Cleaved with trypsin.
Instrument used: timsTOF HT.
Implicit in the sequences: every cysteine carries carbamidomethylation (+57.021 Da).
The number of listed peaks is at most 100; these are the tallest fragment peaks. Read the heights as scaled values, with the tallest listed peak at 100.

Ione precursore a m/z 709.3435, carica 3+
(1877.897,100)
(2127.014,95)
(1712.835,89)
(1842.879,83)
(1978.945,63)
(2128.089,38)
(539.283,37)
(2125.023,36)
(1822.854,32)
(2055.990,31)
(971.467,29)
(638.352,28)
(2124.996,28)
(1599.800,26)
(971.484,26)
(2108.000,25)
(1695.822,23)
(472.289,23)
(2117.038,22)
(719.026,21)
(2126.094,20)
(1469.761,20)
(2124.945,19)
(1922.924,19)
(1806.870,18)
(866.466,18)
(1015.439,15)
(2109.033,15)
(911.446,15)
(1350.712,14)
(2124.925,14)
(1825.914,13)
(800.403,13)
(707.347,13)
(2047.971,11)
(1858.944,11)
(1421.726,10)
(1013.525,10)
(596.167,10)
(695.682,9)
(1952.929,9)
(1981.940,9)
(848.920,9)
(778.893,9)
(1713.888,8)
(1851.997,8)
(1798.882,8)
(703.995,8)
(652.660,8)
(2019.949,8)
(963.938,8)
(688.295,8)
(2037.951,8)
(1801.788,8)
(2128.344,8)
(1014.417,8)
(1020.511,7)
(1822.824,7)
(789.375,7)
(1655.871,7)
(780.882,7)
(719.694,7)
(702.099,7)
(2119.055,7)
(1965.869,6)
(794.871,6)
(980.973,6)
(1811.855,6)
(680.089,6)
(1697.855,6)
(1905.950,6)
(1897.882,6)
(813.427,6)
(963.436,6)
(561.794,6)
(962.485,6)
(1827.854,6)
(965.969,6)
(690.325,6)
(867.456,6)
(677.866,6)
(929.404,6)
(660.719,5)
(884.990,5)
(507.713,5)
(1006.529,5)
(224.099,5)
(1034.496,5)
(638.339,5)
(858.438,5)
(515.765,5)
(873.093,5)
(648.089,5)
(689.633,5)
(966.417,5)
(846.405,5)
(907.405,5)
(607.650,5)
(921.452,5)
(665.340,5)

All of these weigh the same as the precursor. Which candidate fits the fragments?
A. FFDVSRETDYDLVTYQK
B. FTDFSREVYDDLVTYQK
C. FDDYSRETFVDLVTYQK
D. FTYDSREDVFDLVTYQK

Answer: D
Ion matches (b and y): 5 for A, 6 for B, 7 for C and 11 for D.

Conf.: 0.99
Peak labels:
y15	1877.897
y16	1978.945
y4	539.283
y5	638.352
y13	1599.800
y7	866.466
y13(2+)	800.403
y8	1013.525
y14-18(2+)	848.920
b11(2+)	688.295
b8	1014.417
y16-18(2+)	980.973
b8(2+)	507.713